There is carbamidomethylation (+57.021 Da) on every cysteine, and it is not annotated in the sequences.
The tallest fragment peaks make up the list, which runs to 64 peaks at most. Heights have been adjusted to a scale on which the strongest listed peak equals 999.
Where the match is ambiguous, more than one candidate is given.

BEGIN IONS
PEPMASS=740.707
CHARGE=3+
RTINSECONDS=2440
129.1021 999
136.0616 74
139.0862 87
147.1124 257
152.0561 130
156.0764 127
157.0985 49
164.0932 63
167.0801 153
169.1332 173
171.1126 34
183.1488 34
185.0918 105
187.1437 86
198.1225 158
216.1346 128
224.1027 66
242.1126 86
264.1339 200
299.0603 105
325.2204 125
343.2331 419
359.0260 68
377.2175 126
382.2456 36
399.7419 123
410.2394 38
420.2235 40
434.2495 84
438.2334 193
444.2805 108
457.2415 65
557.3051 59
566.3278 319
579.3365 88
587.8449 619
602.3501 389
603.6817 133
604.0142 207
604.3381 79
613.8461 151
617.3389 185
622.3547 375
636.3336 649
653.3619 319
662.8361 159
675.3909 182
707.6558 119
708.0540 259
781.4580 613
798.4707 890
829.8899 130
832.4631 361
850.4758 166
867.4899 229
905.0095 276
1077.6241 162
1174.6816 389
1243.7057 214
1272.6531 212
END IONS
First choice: KSPSGPVKS(ph)PPLS(ph)PVGTTPVK (99%)
Monoisotopic mass: 2219.1004 Da
Explained intensity: 70%
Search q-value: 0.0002
Protein: Ashwin (C2orf49, Q9BVC5)
Residues: 181-201
Protein's organism: Homo sapiens
Measured neutral mass: 2219.099 Da
Ions assigned: 129.1021 is y1-H2O, 147.1124 is y1, 157.0985 is b3(2+), 167.0801 is internal SP-H2O, 185.0918 is internal SP, 198.1225 is b2-H2O, 216.1346 is b2, 224.1027 is internal PSG-H2O, 242.1126 is internal PSG, 325.2204 is y3-H2O, 343.2331 is y3, 382.2456 is internal GPVK, 399.7419 is y8(2+), 434.2495 is y9-H3PO4(2+), 438.2334 is internal PSGPV, 444.2805 is y4, 457.2415 is b5, 566.3278 is internal PSGPVK, 579.3365 is b12-H3PO4(2+), 587.8449 is y12-H3PO4(2+), 602.3501 is y6, 636.3336 is b7-NH3, 653.3619 is b7, 662.8361 is b13-H3PO4(2+), 708.0540 is precursor-H3PO4(3+), 781.4580 is b8, 798.4707 is y8, 829.8899 is b16-NH3(2+), 850.4758 is b9-H3PO4, 867.4899 is y9-H3PO4, 1077.6241 is y11-H3PO4, 1174.6816 is y12-H3PO4, 1272.6531 is y12

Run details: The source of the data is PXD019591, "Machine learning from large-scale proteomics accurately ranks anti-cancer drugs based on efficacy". The sample is from Homo sapiens. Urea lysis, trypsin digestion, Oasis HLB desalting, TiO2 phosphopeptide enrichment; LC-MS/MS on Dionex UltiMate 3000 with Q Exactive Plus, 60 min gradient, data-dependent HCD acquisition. Experimental condition: material: cancer cell line. Peptides were produced with trypsin as the protease. Data were collected on Q Exactive Plus.